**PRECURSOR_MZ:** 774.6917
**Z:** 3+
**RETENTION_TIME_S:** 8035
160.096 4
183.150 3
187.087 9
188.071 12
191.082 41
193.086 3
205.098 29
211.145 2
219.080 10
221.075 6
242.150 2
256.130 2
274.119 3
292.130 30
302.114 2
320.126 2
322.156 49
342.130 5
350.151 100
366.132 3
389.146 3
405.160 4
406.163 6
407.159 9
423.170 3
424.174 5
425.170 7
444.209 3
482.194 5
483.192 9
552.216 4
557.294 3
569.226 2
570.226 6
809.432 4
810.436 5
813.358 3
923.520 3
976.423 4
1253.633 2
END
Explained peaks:
mz,ion
813.36,y6
976.42,y7
557.29,b5
Rank 1: ISNLEPEDIATYYC(+57.02)QQYSK (60%)

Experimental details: The protease here was trypsin. The instrument was Q Exactive HF, and the fragmentation method was HCD.